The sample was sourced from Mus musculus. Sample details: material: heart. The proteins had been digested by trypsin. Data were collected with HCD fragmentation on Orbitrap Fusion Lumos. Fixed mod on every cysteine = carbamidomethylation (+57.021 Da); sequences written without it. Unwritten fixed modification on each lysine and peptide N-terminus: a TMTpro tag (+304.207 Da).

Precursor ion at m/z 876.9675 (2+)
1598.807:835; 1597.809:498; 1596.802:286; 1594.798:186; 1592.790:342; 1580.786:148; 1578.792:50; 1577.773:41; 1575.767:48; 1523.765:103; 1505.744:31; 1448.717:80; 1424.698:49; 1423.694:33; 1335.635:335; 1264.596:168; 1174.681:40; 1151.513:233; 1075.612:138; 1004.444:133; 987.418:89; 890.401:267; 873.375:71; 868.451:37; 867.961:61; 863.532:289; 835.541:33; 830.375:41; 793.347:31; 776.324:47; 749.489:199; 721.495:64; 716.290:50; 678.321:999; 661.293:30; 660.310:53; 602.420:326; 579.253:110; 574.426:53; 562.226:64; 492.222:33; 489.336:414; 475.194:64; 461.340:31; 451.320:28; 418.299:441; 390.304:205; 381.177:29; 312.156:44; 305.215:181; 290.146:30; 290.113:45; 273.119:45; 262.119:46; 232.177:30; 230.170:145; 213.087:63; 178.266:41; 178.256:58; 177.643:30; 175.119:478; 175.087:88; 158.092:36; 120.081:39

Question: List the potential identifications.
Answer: LALFNPDVSW(ox)DR
Estimated probability: 90%

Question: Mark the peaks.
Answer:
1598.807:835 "?"; 1597.809:498 "?"; 1596.802:286 "?"; 1594.798:186 "?"; 1592.790:342 "?"; 1580.786:148 "?"; 1578.792:50 "?"; 1577.773:41 "?"; 1575.767:48 "?"; 1523.765:103 "?"; 1505.744:31 "?"; 1448.717:80 "?"; 1424.698:49 "?"; 1423.694:33 "?"; 1335.635:335 "y11"; 1264.596:168 "y10"; 1174.681:40 "b8"; 1151.513:233 "y9"; 1075.612:138 "b7"; 1004.444:133 "y8"; 987.418:89 "y8-NH3"; 890.401:267 "y7"; 873.375:71 "y7-NH3"; 868.451:37 "parent-NH3²⁺"; 867.961:61 "parent-H2O²⁺"; 863.532:289 "b5"; 835.541:33 "a5"; 830.375:41 "?"; 793.347:31 "y6"; 776.324:47 "y6-NH3"; 749.489:199 "b4"; 721.495:64 "a4"; 716.290:50 "internal PDVSW(ox)D"; 678.321:999 "y5"; 661.293:30 "y5-NH3"; 660.310:53 "y5-H2O"; 602.420:326 "b3"; 579.253:110 "y4"; 574.426:53 "a3"; 562.226:64 "y4-NH3"; 492.222:33 "y3"; 489.336:414 "b2"; 475.194:64 "y3-NH3"; 461.340:31 "a2"; 451.320:28 "?"; 418.299:441 "b1"; 390.304:205 "a1"; 381.177:29 "?"; 312.156:44 "internal PDV"; 305.215:181 "whole tag"; 290.146:30 "y2"; 290.113:45 "internal SW(ox)"; 273.119:45 "y2-NH3"; 262.119:46 "internal FN"; 232.177:30 "?"; 230.170:145 "?"; 213.087:63 "internal PD"; 178.266:41 "?"; 178.256:58 "?"; 177.643:30 "?"; 175.119:478 "y1"; 175.087:88 "?"; 158.092:36 "y1-NH3"; 120.081:39 "immonium F"